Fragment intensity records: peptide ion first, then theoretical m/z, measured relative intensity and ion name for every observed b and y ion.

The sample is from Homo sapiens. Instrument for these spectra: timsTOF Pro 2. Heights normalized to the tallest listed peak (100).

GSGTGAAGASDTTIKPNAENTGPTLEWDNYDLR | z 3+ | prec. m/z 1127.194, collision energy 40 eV
502.226; 57.08 [b7+],
630.284; 35.60 [b9+],
717.316; 37.84 [b10+],
739.849; 66.11 [y12++],
795.363; 31.08 [y6+],
900.922; 45.75 [b20++],
981.442; 53.66 [y7+],
1110.485; 50.83 [y8+],
1135.548; 5.08 [b25++],
1147.523; 42.38 [b14+],
1293.109; 58.74 [b27++],
1375.649; 31.64 [y24++],
1589.750; 100.00 [y30++]

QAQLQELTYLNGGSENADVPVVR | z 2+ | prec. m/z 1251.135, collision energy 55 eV
328.162; 41.87 [b3+],
441.246; 34.99 [b4+],
470.309; 100.00 [y4+],
569.304; 73.39 [b5+],
569.377; 53.22 [y5+],
684.404; 42.85 [y6+],
698.347; 29.57 [b6+],
755.441; 50.73 [y7+],
912.479; 57.13 [b8+],
1075.542; 45.80 [b9+],
1085.559; 44.34 [y10+],
1302.669; 31.52 [b11+],
1313.644; 34.99 [y13+],
1589.792; 27.10 [y15+]

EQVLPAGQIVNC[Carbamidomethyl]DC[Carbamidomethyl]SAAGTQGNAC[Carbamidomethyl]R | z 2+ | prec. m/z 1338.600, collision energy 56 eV
357.177; 83.64 [b3+],
406.187; 63.77 [y3+],
470.261; 87.06 [b4+],
577.251; 61.23 [y5+],
705.310; 45.68 [y6+],
806.357; 100.00 [y7+],
823.431; 80.18 [b8+],
863.379; 68.95 [y8+],
936.515; 56.88 [b9+],
1035.583; 46.56 [b10+],
1252.516; 75.88 [y12+]

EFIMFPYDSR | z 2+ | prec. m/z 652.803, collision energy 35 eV
262.151; 21.69 [y2+],
277.118; 47.39 [b2+],
390.202; 26.20 [b3+],
521.243; 15.71 [b4+],
540.241; 18.46 [y4+],
637.294; 100.00 [y5+],
668.311; 11.22 [b5+],
784.362; 62.35 [y6+],
915.403; 29.42 [y7+],
1028.487; 20.45 [y8+]

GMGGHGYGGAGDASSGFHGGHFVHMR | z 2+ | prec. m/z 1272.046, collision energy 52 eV
440.171; 92.97 [b5+],
443.218; 97.66 [y3+],
497.193; 44.53 [b6+],
689.355; 93.75 [y5+],
774.299; 35.16 [b9+],
845.336; 100.00 [b10+],
883.436; 32.81 [y7+],
1017.384; 39.06 [b12+],
1088.421; 37.50 [b13+],
1281.606; 58.59 [y11+],
1455.670; 17.97 [y13+]